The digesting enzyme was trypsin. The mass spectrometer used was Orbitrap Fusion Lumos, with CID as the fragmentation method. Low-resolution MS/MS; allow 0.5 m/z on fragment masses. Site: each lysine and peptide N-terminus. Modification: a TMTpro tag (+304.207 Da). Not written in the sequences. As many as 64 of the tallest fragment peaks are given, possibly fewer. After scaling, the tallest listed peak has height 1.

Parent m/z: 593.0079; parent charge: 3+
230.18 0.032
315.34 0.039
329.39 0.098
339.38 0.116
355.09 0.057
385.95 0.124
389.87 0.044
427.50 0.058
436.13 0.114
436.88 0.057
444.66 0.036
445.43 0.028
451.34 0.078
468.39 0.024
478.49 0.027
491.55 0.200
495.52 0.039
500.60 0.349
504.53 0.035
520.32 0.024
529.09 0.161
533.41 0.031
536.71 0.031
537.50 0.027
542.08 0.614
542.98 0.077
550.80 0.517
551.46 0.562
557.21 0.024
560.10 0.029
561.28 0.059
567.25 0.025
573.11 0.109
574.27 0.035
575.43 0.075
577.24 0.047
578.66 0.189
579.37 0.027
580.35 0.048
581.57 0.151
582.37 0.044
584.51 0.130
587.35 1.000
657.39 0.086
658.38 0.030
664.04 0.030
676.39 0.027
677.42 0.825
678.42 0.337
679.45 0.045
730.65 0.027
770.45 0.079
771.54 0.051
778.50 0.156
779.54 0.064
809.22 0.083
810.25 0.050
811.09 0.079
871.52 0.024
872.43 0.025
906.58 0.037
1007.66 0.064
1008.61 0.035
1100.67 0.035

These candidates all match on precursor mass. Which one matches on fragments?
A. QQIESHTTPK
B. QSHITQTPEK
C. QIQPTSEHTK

B

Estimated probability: 99%
Fragment annotation:
mz,ion
329.39,b3++
339.38,y3++
385.95,b4++
436.13,b5++
451.34,y1
491.55,b6-H2O++
500.60,b6++
504.53,y6++
520.32,b2
542.08,b7-H2O++
550.80,b7++
580.35,y2
587.35,precursor-H2O+++
657.39,b3
658.38,b3 isotope
677.42,y3
678.42,y3 isotope
770.45,b4
771.54,b4 isotope
778.50,y4
779.54,y4 isotope
871.52,b5
906.58,y5
1007.66,y6
1008.61,y6 isotope
1100.67,b7